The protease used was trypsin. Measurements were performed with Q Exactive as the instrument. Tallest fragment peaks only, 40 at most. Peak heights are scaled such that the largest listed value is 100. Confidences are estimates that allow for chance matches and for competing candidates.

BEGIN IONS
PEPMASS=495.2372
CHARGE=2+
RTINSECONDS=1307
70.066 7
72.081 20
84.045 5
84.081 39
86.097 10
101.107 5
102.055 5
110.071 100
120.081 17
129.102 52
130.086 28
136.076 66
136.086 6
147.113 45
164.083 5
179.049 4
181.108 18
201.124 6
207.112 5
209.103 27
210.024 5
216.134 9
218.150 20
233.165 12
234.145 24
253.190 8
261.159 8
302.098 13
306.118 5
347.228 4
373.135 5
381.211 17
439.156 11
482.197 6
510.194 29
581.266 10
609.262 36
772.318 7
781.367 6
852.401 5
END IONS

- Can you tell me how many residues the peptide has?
  Length: 9 residues.

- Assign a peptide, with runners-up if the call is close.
  HADDAVYAK [high, 99%]

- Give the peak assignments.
  72.08,imm V
84.08,imm K-NH3
101.11,imm K
110.07,imm H
129.10,y1-H2O
130.09,y1-NH3
136.08,imm Y
147.11,y1
181.11,a2
201.12,y2-NH3
209.10,b2
218.15,y2
302.10,int(ADD)
306.12,b3-H2O
373.14,int(ADDA)
381.21,y3
439.16,b4
482.20,a5
510.19,b5
581.27,a6
609.26,b6
772.32,b7
781.37,y7
852.40,y8

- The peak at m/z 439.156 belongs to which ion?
  Peak m/z 439.156 -> b4: the first 4 residues (HADD), charge 1+.

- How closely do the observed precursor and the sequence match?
  Calculated m/z: 495.2380; error: -1.6 ppm.

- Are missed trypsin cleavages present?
  No.

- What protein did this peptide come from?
  Glutamate-1-semialdehyde 2,1-aminomutase (hemL, A0QR33), residues 332 to 340.